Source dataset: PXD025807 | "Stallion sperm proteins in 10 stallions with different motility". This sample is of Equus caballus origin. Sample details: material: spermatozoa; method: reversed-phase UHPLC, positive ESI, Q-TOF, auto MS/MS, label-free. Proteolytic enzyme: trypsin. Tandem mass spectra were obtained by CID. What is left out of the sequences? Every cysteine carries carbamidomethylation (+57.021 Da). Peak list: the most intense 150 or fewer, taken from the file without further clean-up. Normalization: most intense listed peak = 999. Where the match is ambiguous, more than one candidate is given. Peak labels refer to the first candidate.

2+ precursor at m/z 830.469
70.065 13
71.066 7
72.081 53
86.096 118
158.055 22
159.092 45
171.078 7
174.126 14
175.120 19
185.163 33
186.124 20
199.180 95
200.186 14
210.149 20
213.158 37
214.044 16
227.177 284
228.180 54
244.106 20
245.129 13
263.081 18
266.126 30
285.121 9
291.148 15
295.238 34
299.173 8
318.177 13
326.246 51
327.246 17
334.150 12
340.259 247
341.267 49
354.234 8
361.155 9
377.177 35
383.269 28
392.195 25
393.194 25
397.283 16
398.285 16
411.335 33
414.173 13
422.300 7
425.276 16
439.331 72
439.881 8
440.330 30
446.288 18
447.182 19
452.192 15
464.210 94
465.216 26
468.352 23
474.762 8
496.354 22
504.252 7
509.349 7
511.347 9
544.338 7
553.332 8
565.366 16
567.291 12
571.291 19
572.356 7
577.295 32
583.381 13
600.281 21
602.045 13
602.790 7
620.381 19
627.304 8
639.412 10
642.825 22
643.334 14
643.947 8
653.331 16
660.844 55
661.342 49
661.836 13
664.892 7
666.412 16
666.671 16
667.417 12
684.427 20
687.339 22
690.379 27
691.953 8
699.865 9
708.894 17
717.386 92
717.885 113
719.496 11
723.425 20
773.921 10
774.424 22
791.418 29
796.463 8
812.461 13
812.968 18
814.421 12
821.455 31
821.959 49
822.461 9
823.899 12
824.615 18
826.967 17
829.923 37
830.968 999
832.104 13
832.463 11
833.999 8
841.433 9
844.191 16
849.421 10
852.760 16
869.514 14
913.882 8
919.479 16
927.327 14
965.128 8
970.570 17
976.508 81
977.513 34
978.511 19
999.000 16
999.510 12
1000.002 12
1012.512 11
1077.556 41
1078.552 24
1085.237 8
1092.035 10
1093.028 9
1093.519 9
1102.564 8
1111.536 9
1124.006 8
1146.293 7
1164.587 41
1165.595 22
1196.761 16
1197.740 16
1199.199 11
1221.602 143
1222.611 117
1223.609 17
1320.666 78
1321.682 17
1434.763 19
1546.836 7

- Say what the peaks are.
  227.177 b2, 340.259 b3, 1221.602 y12, 86.096 immonium L/I, 1222.611 y12 isotope, 717.885 y14^2+ isotope, 199.180 a2, 464.210 y4, 717.386 y14^2+, 976.508 y9, 1320.666 y13, 439.331 b4, 660.844 y13^2+, 228.180 b2 isotope, 72.081 immonium V, 326.246 internal-LLV, 661.342 y13^2+ isotope, 821.959 prec-NH3^2+, 1164.587 y11, 1077.556 y10, 213.158 internal-LV, 377.177 y3, 977.513 y9 isotope, 185.163 internal-LV-CO, 411.335 a4, 577.295 y5, 821.455 prec-H2O^2+, 440.330 b4 isotope, 791.418 y7, 383.269 internal-LLVG, 690.379 y6, 465.216 y4 isotope, 1078.552 y10 isotope, 468.352 a5, 1165.595 y11 isotope, 496.354 b5, 684.427 b7, 978.511 y9 2nd isotope, 447.182 y4-NH3, 175.120 y1, 1223.609 y12 2nd isotope, 970.570 b10, 666.412 b7-H2O, 565.366 b6-H2O, 919.479 y8, 200.186 a2 isotope, 869.514 b9, 583.381 b6, 667.417 b7-H2O isotope, 773.921 y15^2+, 822.461 prec-NH3^2+ isotope, 1546.836 y15, 602.790 y12-NH3^2+

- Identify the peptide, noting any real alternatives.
  ILLVGSTGQTLLSSDR - 0.99

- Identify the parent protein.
  Pyruvate kinase (PKM, A0A3Q2I196), residues 13 to 28.